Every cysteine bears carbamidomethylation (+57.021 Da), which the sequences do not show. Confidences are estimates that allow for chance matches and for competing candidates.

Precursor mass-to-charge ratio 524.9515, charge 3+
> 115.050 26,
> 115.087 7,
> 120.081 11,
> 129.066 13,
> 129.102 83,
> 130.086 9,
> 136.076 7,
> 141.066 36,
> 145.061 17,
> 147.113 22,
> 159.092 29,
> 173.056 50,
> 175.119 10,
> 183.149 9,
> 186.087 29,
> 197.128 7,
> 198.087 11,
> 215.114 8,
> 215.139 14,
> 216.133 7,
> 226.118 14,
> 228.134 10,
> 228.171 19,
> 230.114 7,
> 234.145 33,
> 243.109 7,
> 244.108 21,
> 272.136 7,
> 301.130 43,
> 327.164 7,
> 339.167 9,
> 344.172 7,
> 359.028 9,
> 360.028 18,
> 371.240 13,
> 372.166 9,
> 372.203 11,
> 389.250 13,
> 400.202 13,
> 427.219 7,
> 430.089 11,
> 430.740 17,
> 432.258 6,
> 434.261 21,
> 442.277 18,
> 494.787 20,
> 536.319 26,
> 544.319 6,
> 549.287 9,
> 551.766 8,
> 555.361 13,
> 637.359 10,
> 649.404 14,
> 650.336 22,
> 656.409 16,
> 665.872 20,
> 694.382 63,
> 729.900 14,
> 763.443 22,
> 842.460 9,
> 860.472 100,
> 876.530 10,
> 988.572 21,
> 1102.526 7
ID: GGAGGWVKPLTDSISK - 99%
Error: +1.2 ppm
Residues whose order the peaks leave open: P9-L10, S13-I14
Peak assignments:
115.050: b2
129.066: int(GA)
129.102: y1-H2O
130.086: y1-NH3
147.113: y1
159.092: imm(W)
186.087: b3
197.128: int(LT-H2O)
215.114: a4
215.139: int(LT)
216.133: y2-H2O
228.171: int(VK)
234.145: y2
243.109: b4
244.108: int(GW)
301.130: int(GGW)
372.166: int(AGGW)
427.219: int(PLTD)
430.740: y8^2
434.261: y4
494.787: y9^2
544.319: y10^2
549.287: y5
637.359: y11^2
650.336: y6
665.872: y12^2
694.382: y13^2
729.900: y14^2
842.460: y8-H2O
860.472: y8
988.572: y9

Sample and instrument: The sample comes from Phaffia rhodozyma. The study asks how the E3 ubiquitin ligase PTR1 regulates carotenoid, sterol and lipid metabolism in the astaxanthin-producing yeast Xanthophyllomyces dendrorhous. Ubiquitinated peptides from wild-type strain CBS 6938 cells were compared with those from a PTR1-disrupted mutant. Conditions of this sample: strain: CBS 6938; material: cells; time: 12 h culture; extract: K-ε-GG ubiquitin remnant peptide enrichment. Protein cleavage by trypsin. Instrument: Q Exactive HF-X (fragmentation by HCD).